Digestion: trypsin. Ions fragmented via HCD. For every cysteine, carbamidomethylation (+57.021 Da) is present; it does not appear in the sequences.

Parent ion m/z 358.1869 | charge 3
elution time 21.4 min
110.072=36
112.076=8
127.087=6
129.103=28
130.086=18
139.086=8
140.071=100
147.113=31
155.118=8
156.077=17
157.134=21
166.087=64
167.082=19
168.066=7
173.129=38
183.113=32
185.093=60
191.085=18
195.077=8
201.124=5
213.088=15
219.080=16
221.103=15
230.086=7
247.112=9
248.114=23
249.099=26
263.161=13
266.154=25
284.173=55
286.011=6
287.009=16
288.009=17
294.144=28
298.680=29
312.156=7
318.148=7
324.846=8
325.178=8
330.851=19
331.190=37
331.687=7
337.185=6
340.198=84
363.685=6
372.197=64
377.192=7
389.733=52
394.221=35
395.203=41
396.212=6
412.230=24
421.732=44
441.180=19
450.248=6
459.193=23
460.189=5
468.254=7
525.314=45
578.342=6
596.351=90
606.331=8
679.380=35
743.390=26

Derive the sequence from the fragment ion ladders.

Converting the precursor at m/z 358.1869 (3+) to neutral mass gives 1071.539 Da.

Series: y; read from: C-terminus; start: water plus a proton (19.018):
y1 147.113: +128.095 = K
y2 284.173: +137.060 = H
y3 412.230: +128.057 = Q
y4 525.314: +113.084 = L/I
y5 596.351: +71.037 = A
y6 743.390: +147.039 = M(+15.99)
Last y -> MH+ (whole peptide): 329.16 = a stretch that the mass alone does not identify

Sequence with mass gaps: {329.16}M[+15.9949]ALQHK. Any L could be I.

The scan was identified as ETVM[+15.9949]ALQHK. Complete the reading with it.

ETV accounts for the 329.16 gap (calc. 329.159).
Whole peptide: calculated 1071.538 Da, measured 1071.539.

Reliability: very high, 99%
Peak annotations: 147.113 y1+ | 284.173 y2+ | 412.230 y3+ | 525.314 y4+ | 263.161 y4++ | 596.351 y5+ | 298.680 y5++ | 743.390 y6+ | 372.197 y6++ | 421.732 y7++ | 129.103 y1-H2O+ | 130.086 y1-NH3+ | 394.221 y3-H2O+ | 395.203 y3-NH3+ | 340.198 y6-CH4SO++ | 363.685 y6-NH3++ | 389.733 y7-CH4SO++ | 213.088 b2-H2O+ | 312.156 b3-H2O+ | 459.193 b4-H2O+ | 318.148 int VM[+15.9949]A | 450.248 int ALQH | 110.072 imm(H)